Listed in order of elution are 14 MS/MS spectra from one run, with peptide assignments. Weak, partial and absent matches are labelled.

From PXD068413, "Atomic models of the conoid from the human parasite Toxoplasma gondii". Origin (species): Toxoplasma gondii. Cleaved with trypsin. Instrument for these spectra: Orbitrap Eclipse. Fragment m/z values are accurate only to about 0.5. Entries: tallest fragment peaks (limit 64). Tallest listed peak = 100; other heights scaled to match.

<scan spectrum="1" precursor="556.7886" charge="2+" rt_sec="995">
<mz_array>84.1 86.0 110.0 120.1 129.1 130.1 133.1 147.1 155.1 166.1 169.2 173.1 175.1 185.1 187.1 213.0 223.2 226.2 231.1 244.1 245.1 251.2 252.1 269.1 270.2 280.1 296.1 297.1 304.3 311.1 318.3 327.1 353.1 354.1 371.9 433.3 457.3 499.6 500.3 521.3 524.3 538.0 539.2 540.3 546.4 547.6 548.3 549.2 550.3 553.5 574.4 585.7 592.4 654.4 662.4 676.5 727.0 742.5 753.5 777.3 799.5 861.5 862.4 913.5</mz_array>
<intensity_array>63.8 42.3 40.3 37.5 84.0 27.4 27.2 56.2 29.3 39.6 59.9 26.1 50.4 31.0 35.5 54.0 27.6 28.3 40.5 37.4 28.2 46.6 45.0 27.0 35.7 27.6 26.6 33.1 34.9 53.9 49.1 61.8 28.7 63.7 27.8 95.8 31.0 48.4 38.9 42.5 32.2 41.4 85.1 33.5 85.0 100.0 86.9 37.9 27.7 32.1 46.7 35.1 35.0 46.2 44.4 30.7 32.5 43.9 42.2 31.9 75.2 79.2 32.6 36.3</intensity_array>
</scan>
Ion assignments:
| m/z | ion |
|---|---|
| 147.1 | y1 +K |
| 318.3 | y3 +GN |
| 433.3 | y4 +N(deam) |
| 546.4 | y5 +L |
| 742.5 | y7 +PV |
| 371.9 | y7^2 |
| 799.5 | y8 +G |
| 129.1 | y1-H2O |
| 226.2 | b3-NH3 |
| 296.1 | b4-H2O |
| 353.1 | b5-H2O |
| 86.0 | imm L/I |
Top candidate: QGGAGPVLN(deam)GNK
Posterior probability: 0.95
Residues the ladder does not order: Q1-A4, P6-V7, G10-N11

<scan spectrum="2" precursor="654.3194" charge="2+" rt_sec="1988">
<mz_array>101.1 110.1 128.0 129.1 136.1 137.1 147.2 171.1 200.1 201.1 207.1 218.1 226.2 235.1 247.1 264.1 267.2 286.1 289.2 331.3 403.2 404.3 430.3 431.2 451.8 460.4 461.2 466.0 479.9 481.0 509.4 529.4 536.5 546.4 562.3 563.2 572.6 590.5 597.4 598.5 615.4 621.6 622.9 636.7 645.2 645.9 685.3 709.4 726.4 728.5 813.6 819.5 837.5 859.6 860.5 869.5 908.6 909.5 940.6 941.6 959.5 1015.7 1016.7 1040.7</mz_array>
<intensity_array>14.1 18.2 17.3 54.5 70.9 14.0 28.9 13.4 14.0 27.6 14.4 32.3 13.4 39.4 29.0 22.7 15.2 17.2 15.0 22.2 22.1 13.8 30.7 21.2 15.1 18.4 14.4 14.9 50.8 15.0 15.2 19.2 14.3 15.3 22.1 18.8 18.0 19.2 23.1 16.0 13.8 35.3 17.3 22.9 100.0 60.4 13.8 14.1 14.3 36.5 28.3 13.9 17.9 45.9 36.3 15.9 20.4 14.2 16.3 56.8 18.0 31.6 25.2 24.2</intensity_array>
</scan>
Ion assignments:
| m/z | ion |
|---|---|
| 147.2 | y1 +K |
| 218.1 | y2 +A |
| 331.3 | y3 +I |
| 460.4 | y4 +E |
| 597.4 | y5 +H |
| 728.5 | y6 +M |
| 859.6 | y7 +M |
| 479.9 | y8^2 +V |
| 1015.7 | y9 +G |
| 129.1 | y1-H2O |
| 562.3 | b5-NH3 |
| 959.5 | b8-NH3 |
| 101.1 | a1 |
| 430.3 | y7^2 or b4-H2O |
| 645.2 | precursor-H2O^2 |
| 110.1 | imm H |
| 136.1 | imm Y |
| 1016.7 | y9 M+1 |
Top candidate: QYGVMMHEIAK selected as M+1
Posterior probability: 0.99
Residues the ladder does not order: Q1-Y2

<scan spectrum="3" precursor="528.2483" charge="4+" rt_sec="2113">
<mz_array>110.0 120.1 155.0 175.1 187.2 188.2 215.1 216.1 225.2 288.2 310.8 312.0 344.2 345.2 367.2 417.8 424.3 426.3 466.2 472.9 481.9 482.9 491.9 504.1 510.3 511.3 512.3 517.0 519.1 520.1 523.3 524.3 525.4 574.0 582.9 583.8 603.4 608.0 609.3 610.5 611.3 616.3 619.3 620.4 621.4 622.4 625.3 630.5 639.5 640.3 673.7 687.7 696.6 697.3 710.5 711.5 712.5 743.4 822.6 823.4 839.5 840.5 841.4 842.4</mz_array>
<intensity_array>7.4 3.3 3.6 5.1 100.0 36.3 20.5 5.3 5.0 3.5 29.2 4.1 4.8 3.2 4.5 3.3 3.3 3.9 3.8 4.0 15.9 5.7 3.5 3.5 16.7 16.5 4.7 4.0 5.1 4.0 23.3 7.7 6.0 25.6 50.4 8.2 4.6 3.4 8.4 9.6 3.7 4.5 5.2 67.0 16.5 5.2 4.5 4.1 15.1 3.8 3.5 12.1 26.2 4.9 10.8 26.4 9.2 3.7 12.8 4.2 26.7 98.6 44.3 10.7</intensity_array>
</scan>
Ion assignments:
| m/z | ion |
|---|---|
| 175.1 | y1 +R |
| 466.2 | y4 +FSG |
| 523.3 | y5 +G |
| 620.4 | y6 +P |
| 225.2 | b2 +HS |
| 367.2 | b4 +AA |
| 619.3 | b6 +N(deam)H |
| 481.9 | b9^2 +SQQ |
| 582.9 | b11^2 +SD |
| 696.6 | b13^2 +LN |
| 215.1 | y2-NH3 |
| 574.0 | b11-H2O^2 |
| 120.1 | imm F |
| 524.3 | y5 M+1 |
| 621.4 | y6 M+1 |
Top candidate: HSAAN(deam)HSQQSDLNVPGFSGR
Posterior probability: 0.90
Residues the ladder does not order: H1-S2, N5-H6, S7-Q9, S10-D11, L12-N13, F17-G19

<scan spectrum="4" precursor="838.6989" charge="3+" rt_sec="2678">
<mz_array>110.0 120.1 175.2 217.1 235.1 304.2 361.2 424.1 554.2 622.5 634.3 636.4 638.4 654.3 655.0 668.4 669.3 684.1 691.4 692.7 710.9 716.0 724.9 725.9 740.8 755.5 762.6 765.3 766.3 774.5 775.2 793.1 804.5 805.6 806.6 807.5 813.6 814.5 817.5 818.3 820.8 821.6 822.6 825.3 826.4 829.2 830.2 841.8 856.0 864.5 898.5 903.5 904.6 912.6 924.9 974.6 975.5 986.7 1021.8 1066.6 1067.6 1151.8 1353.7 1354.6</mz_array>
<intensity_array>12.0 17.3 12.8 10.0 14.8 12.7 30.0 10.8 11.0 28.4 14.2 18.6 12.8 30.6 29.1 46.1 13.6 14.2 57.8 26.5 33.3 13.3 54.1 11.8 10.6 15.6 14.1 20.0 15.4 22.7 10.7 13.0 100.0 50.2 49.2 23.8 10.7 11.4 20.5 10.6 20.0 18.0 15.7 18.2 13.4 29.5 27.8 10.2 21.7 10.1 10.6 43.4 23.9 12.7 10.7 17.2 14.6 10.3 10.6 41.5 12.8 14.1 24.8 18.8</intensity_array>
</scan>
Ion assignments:
| m/z | ion |
|---|---|
| 175.2 | y1 +R |
| 304.2 | y2 +E |
| 361.2 | y3 +G |
| 634.3 | y6 +GTN(deam) |
| 691.4 | y7 +G |
| 804.5 | y8 +L |
| 903.5 | y9 +V |
| 1066.6 | y10 +Y |
| 655.0 | y17^3 |
| 668.4 | b11^2 |
| 724.9 | b12^2 +L |
| 856.0 | b14^2 +YV |
| 912.6 | b15^2 +L |
| 716.0 | b12-H2O^2 |
| 110.0 | imm H |
| 805.6 | y8 M+1 |
| 904.6 | y9 M+1 |
| 1067.6 | y10 M+1 |
Top candidate: SSAM(ox)C(cam)C(cam)VRDDHLYVLGGTN(deam)GER
Posterior probability: 0.85
Competing matches: none of these, 0.15
Residues the ladder does not order: S1-C5, C6-H11, G17-N19

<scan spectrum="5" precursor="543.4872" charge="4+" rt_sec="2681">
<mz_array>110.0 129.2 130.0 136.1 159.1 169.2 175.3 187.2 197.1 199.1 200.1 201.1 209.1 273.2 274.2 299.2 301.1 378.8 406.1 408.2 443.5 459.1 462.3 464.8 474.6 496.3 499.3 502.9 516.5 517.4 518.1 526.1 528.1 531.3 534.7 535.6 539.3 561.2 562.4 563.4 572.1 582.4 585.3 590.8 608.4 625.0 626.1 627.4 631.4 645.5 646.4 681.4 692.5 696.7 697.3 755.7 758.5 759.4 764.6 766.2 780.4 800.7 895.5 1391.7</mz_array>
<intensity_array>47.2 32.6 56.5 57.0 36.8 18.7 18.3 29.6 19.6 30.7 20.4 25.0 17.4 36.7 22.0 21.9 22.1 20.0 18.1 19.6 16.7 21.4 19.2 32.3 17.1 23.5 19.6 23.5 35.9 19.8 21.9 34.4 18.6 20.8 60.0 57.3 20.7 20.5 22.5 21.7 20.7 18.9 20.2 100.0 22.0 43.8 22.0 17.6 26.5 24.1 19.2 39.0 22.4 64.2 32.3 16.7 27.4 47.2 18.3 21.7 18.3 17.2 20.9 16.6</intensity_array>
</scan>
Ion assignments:
| m/z | ion |
|---|---|
| 408.2 | y3 +TC(cam)K |
| 608.4 | y5 +AE |
| 895.5 | y8 +N(deam)GD |
| 516.5 | y9^2 +H |
| 800.7 | y14^2 |
| 301.1 | b2 +NW |
| 459.1 | b4 +TG |
| 572.1 | b5 +I |
| 129.2 | y1-H2O |
| 273.2 | a2 |
| 464.8 | y12^3 or b12^3 |
| 696.7 | b12^2 or y12^2 |
| 780.4 | b7 or y7 |
| 1391.7 | b12 or y12 |
| 539.3 | precursor-H2O^4 |
| 110.0 | imm H |
| 159.1 | imm W |
Top candidate: NWTGIAHPDFHN(deam)GDAETC(cam)K
Posterior probability: 0.95
Residues the ladder does not order: N1-W2, T3-G4, A6-F10, N12-D14, A15-E16, T17-K19

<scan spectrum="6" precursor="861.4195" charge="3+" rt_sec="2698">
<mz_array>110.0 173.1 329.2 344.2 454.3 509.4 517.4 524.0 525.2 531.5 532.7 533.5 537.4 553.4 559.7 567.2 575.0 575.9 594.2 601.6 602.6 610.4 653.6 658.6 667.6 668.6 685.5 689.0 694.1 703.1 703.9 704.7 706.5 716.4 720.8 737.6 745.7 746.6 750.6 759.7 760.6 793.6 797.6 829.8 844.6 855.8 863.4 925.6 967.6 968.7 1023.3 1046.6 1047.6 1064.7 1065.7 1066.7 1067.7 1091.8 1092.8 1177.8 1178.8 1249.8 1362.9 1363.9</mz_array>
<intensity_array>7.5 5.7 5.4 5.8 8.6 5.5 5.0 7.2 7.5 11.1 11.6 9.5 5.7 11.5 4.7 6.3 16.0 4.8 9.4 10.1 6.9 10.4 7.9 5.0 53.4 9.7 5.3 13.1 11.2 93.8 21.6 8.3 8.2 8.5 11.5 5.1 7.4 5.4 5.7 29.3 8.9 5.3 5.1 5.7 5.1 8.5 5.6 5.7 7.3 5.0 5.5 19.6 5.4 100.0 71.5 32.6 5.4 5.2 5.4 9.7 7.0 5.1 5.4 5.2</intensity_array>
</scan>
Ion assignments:
| m/z | ion |
|---|---|
| 706.5 | y6 |
| 793.6 | y7 +S |
| 967.6 | y9 +SS |
| 1064.7 | y10 +P |
| 1177.8 | y11 +L |
| 1362.9 | y13 +NA |
| 829.8 | y16^2 +HSA |
| 553.4 | y16^3 |
| 1023.3 | y21^2 |
| 1091.8 | y22^2 +H |
| 329.2 | b3 +SIQ |
| 537.4 | b5 +AH |
| 531.5 | b11^2 |
| 575.0 | b12^2 +S |
| 610.4 | b13^2 +A |
| 667.6 | b14^2 +N |
| 703.1 | b15^2 +A |
| 759.7 | b16^2 +L |
| 716.4 | b23^3 |
| 863.4 | y8-NH3 |
| 1046.6 | y10-H2O |
| 601.6 | b13-H2O^2 |
| 694.1 | b15-H2O^2 |
| 750.6 | b16-H2O^2 |
| 173.1 | a2 |
| 509.4 | a5 |
| 968.7 | y9 M+1 |
| 1065.7 | y10 M+1 |
| 1178.8 | y11 M+1 |
| 1363.9 | y13 M+1 |
Top candidate: SIQAHGDGSAHSANALPSSSPSSFLR selected as M+1
Posterior probability: 0.95
Residues the ladder does not order: S1-Q3, G6-A10, P21-S23, F24-R26

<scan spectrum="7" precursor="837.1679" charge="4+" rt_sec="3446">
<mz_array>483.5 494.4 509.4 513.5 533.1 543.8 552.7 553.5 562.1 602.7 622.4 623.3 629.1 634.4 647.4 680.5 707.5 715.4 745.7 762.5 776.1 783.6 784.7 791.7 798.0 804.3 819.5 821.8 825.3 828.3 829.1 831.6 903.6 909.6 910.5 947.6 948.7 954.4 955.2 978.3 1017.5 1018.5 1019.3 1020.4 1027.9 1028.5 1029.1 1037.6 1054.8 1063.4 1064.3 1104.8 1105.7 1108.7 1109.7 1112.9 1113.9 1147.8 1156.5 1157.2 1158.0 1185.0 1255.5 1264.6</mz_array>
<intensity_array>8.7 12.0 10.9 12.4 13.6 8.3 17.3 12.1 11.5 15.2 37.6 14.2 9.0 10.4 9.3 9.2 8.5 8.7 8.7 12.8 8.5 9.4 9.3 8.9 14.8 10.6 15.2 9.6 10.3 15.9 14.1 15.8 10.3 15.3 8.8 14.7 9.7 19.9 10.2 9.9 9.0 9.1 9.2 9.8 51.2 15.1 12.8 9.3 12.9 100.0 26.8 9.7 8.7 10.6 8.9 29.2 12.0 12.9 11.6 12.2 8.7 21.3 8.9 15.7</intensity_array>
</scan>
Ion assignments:
| m/z | ion |
|---|---|
| 634.4 | y6 |
| 762.5 | y7 +Q |
| 909.6 | y8 +F |
| 1037.6 | y9 +Q |
| 1108.7 | y10 +A |
| 903.6 | y17^2 |
| 1027.9 | y19^2 +FT |
| 1063.4 | y20^2 +A |
| 1112.9 | y21^2 +V |
| 1185.0 | y23^2 +GS |
| 494.4 | b5 |
| 622.4 | b6 +Q |
| 562.1 | b12^2 |
| 1017.5 | b11-H2O |
| 623.3 | b6 M+1 |
| 910.5 | y8 M+1 |
| 1109.7 | y10 M+1 |
Top candidate: ATHALQPTGTGSVAFTRPGQGSN(deam)AQFQTSLADK
Posterior probability: 0.70
Competing matches: ATHALQPTGTGSVAFTRPGQ(deam)GSNAQFQTSLADK, 0.10; none of these, 0.20

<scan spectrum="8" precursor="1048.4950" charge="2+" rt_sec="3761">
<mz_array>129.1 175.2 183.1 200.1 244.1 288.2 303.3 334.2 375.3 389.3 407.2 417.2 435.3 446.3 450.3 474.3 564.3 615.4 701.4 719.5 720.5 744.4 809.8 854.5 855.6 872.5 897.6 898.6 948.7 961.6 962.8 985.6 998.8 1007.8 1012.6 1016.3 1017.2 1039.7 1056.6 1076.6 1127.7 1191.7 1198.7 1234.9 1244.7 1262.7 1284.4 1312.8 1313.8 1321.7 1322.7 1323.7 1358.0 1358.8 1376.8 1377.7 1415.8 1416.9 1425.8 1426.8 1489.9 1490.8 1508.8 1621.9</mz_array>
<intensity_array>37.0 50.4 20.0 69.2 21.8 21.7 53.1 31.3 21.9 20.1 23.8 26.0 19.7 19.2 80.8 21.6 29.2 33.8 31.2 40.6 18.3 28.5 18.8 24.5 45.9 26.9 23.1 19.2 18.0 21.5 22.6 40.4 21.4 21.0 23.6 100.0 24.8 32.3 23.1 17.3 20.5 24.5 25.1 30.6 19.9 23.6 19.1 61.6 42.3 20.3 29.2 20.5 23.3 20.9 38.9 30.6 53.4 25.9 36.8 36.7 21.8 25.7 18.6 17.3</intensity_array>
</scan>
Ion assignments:
| m/z | ion |
|---|---|
| 175.2 | y1 +R |
| 288.2 | y2 +L |
| 564.3 | y4 +YI |
| 961.6 | y7 +SM(ox)Y |
| 1076.6 | y8 +D |
| 1191.7 | y9 +D |
| 1262.7 | y10 +A |
| 1376.8 | y11 +N |
| 1489.9 | y12 +L |
| 809.8 | y13^2 +K |
| 948.7 | y15^2 +YD |
| 1012.6 | y16^2 +Q |
| 200.1 | b2 +AQ |
| 719.5 | b6 |
| 183.1 | b2-NH3 |
| 701.4 | b6-H2O |
| 720.5 | b6 M+1 |
| 1377.7 | y11 M+1 |
Top candidate: AQYDKLNADDSM(ox)YYILR selected as M+1
Posterior probability: 0.99
Residues the ladder does not order: Y3-D4, S11-Y13, Y14-I15

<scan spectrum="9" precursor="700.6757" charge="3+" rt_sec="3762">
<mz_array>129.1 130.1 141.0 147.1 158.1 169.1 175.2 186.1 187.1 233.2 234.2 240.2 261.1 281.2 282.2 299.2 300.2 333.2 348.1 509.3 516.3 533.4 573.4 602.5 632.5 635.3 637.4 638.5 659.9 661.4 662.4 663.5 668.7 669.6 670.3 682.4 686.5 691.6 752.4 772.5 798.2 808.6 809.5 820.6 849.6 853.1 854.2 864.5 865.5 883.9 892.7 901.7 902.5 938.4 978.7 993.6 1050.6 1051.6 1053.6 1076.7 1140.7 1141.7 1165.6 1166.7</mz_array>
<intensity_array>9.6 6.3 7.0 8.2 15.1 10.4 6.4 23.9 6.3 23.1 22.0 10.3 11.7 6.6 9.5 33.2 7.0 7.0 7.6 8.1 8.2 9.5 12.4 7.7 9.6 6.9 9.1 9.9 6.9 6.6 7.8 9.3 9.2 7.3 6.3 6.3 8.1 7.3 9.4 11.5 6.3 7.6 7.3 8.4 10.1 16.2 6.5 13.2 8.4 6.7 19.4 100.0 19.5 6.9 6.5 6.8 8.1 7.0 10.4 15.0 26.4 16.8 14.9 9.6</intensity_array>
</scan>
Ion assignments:
| m/z | ion |
|---|---|
| 147.1 | y1 +K |
| 234.2 | y2 +S |
| 333.2 | y3 +V |
| 533.4 | y5 +SL |
| 662.4 | y6 +E |
| 864.5 | y8 +SD |
| 1165.6 | y11 +N(deam)GE |
| 853.1 | y17^2 |
| 901.7 | y18^2 +P |
| 186.1 | b2 +NA |
| 299.2 | b3 +L |
| 663.5 | b7 |
| 129.1 | y1-H2O |
| 516.3 | y5-NH3 |
| 638.5 | y12-H2O^2 |
| 169.1 | b2-NH3 |
| 281.2 | b3-H2O |
| 282.2 | b3-NH3 |
| 158.1 | a2 |
| 1050.6 | y10 or b11 |
| 865.5 | y8 M+1 |
| 1166.7 | y11 M+1 |
Top candidate: NALPPGLGSQN(deam)GESDESLVSK
Posterior probability: 0.95
Residues the ladder does not order: N1-A2, P5-L7, G8-Q10, N11-E13, S14-D15, S17-L18

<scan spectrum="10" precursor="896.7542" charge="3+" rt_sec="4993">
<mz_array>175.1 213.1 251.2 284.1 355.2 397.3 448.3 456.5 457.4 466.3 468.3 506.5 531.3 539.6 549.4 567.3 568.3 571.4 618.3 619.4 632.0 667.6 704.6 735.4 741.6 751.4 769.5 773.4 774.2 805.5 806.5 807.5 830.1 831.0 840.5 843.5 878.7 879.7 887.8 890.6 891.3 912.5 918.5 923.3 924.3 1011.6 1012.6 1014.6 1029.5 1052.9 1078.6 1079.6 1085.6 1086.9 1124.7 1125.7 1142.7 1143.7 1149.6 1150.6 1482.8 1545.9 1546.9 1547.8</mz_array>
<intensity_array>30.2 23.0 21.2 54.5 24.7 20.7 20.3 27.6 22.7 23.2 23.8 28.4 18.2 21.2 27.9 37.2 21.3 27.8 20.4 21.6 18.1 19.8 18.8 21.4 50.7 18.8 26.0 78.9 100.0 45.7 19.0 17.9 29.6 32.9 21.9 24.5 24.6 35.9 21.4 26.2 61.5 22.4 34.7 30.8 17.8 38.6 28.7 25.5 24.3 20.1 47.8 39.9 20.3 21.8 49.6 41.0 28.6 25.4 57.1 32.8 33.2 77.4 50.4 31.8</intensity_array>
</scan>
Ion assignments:
| m/z | ion |
|---|---|
| 175.1 | y1 +R |
| 571.4 | y4 +C(cam)HV |
| 805.5 | y6 +SM(ox) |
| 918.5 | y7 +L |
| 1078.6 | y8 +C(cam) |
| 1149.6 | y9 +A |
| 632.0 | y10^2 +L |
| 667.6 | y11^2 +A |
| 1545.9 | y13 +PD |
| 773.4 | y13^2 |
| 830.1 | y14^2 +I |
| 879.7 | y15^2 +V |
| 923.3 | y16^2 +S |
| 1052.9 | y18^2 +C(cam)V |
| 355.2 | b3 +QPE |
| 843.5 | b7 |
| 1029.5 | b9 +SV |
| 1142.7 | b10 +I |
| 466.3 | b4-NH3 |
| 567.3 | b5-NH3 |
| 912.5 | b8-H2O |
| 1011.6 | b9-H2O |
| 704.6 | b13-H2O^2 |
| 890.6 | precursor-H2O^3 |
| 806.5 | y6 M+1 |
| 1012.6 | b9-H2O M+1 |
| 1079.6 | y8 M+1 |
| 1143.7 | b10 M+1 |
| 1150.6 | y9 M+1 |
| 1546.9 | y13 M+1 |
Top candidate: QPEQTC(cam)VSVIPDALAC(cam)LSM(ox)C(cam)HVR selected as M+1
Posterior probability: 0.99
Residues the ladder does not order: Q1-E3, Q4-T5, C6-V7, P11-D12, S18-M19, C20-V22

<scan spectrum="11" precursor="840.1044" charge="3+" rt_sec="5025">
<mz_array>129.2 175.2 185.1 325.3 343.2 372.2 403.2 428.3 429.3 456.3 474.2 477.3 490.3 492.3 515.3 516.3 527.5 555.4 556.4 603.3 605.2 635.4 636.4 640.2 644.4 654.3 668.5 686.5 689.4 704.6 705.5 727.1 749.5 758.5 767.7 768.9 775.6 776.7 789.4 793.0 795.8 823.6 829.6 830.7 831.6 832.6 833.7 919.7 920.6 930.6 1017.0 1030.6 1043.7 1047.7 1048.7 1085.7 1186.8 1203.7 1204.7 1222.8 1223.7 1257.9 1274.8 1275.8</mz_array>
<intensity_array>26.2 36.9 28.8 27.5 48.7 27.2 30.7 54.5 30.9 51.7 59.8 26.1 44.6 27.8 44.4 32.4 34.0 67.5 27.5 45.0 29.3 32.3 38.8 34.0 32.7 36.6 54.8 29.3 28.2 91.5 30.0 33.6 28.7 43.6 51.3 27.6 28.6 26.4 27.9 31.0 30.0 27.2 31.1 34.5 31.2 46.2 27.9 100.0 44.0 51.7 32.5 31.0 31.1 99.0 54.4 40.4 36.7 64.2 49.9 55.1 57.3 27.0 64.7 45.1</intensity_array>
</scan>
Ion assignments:
| m/z | ion |
|---|---|
| 175.2 | y1 +R |
| 490.3 | y4 +TVD |
| 603.3 | y5 +L |
| 704.6 | y6 +T |
| 832.6 | y7 +Q |
| 919.7 | y8 +S |
| 1047.7 | y9 +Q |
| 1203.7 | y11 +GV |
| 1274.8 | y12 +A |
| 456.3 | b5 |
| 555.4 | b6 +V |
| 668.5 | b7 +L |
| 767.7 | b8 +V |
| 372.2 | y3-NH3 |
| 749.5 | b8-H2O |
| 727.1 | b15-H2O^2 |
| 185.1 | a2 |
| 686.5 | b14^2 or y6-H2O |
| 556.4 | b6 M+1 |
| 705.5 | y6 M+1 |
| 768.9 | b8 M+1 |
| 833.7 | y7 M+1 |
| 920.6 | y8 M+1 |
| 1048.7 | y9 M+1 |
| 1204.7 | y11 M+1 |
| 1275.8 | y12 M+1 |
Top candidate: VLDGAVLVC(cam)C(cam)GVAGVQSQTLTVDR selected as M+1
Posterior probability: 0.90
Residues the ladder does not order: V1-A5, C9-V12, G14-V15, T21-D23

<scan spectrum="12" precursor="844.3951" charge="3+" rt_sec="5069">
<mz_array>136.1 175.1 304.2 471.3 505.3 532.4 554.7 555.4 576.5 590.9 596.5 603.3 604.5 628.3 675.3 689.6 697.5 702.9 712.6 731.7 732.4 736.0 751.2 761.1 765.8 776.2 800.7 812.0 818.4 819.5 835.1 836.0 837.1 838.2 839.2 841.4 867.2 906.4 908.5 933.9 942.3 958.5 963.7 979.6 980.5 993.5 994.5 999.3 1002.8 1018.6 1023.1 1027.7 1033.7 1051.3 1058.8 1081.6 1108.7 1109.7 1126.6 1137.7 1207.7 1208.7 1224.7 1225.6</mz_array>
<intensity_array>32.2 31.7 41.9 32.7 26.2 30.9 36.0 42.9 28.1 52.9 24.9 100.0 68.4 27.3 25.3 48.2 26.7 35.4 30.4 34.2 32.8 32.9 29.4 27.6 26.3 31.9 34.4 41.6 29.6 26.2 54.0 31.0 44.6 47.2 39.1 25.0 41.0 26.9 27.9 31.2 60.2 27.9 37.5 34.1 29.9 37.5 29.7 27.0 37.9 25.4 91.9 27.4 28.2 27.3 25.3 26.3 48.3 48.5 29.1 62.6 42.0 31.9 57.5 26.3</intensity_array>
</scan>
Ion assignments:
| m/z | ion |
|---|---|
| 175.1 | y1 +R |
| 304.2 | y2 +E |
| 603.3 | y5 +PSD |
| 732.4 | y6 +E |
| 906.4 | y8 +SS |
| 993.5 | y9 +S |
| 1137.7 | y11 +GS |
| 1224.7 | y12 +S |
| 776.2 | y15^2 +QVV |
| 532.4 | b4 |
| 1108.7 | b9 |
| 1207.7 | b10 +V |
| 697.5 | b12^2 +VS |
| 838.2 | precursor-H2O^3 |
| 994.5 | y9 M+1 |
| 1208.7 | b10 M+1 |
| 1225.6 | y12 M+1 |
Top candidate: DETWVHVIQVVSGSSSSEPSDER selected as M+1
Posterior probability: 0.99
Residues the ladder does not order: D1-W4, V5-I8, G13-S14, P19-D21

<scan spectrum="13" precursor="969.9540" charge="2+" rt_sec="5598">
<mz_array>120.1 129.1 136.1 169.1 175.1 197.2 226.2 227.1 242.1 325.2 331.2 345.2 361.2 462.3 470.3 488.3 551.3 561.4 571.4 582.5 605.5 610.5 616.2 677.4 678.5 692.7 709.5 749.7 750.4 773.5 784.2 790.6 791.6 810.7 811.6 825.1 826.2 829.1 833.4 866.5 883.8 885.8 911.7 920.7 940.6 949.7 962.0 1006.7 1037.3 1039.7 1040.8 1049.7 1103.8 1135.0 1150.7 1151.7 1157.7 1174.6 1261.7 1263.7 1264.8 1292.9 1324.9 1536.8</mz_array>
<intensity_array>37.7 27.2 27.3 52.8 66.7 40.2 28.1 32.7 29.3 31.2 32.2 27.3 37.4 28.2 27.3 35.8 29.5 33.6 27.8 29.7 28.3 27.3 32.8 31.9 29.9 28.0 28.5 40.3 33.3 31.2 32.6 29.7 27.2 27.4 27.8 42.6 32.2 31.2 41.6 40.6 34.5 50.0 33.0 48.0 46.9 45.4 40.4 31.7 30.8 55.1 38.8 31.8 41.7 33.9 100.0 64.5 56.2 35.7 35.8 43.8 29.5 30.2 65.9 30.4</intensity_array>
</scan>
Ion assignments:
| m/z | ion |
|---|---|
| 345.2 | y3 +GIR |
| 605.5 | y5 +FL |
| 920.7 | y8 +EAD |
| 1049.7 | y9 +Q(deam) |
| 1150.7 | y10 +T |
| 1263.7 | y11 +I |
| 1536.8 | y14 +SDA |
| 833.4 | y15^2 +E |
| 462.3 | a5 |
| 175.1 | y1 or a2 |
| 120.1 | imm F |
| 1151.7 | y10 M+1 |
| 1264.8 | y11 M+1 |
Top candidate: DSAESDAITQ(deam)EADFLGIR
Posterior probability: 0.95
Residues the ladder does not order: D1-A3, S5-A7, E11-D13, F14-L15, G16-R18

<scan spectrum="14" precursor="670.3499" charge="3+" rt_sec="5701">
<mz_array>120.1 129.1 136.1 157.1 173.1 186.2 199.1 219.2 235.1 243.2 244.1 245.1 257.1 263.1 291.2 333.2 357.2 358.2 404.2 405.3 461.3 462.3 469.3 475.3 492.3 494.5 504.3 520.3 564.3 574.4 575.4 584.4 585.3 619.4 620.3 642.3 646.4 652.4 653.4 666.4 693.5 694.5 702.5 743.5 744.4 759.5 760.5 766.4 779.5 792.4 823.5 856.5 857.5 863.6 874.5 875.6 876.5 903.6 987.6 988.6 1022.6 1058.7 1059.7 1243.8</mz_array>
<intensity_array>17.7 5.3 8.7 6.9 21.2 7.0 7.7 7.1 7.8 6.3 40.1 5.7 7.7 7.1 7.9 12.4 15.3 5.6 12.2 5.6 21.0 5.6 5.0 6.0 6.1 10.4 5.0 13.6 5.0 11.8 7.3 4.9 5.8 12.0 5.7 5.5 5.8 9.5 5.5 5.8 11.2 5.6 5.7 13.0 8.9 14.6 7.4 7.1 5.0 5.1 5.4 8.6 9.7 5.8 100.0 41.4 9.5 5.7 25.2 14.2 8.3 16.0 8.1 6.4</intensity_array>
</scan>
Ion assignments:
| m/z | ion |
|---|---|
| 291.2 | y3 +GSK |
| 404.2 | y4 +L |
| 461.3 | y5 +G |
| 574.4 | y6 +L |
| 702.5 | y7 +Q |
| 759.5 | y8 +G |
| 874.5 | y9 +N(deam) |
| 987.6 | y10 +I |
| 494.5 | y10^2 |
| 1058.7 | y11 +A |
| 1243.8 | y13 +GQ |
| 173.1 | b2 +DG |
| 244.1 | b3 +A |
| 357.2 | b4 +L |
| 520.3 | b5 +Y |
| 619.4 | b6 +V |
| 766.4 | b7 +F |
| 823.5 | b8 +G |
| 1022.6 | b10 +QA |
| 129.1 | y1-H2O |
| 856.5 | y9-H2O |
| 857.5 | y9-NH3 |
| 492.3 | a5 |
| 120.1 | imm F |
| 136.1 | imm Y |
| 462.3 | y5 M+1 |
| 620.3 | b6 M+1 |
| 760.5 | y8 M+1 |
| 875.6 | y9 M+1 |
| 988.6 | y10 M+1 |
| 1059.7 | y11 M+1 |
Top candidate: DGALYVFGQAIN(deam)GQLGLGSK
Posterior probability: 0.95
Residues the ladder does not order: D1-G2, G18-K20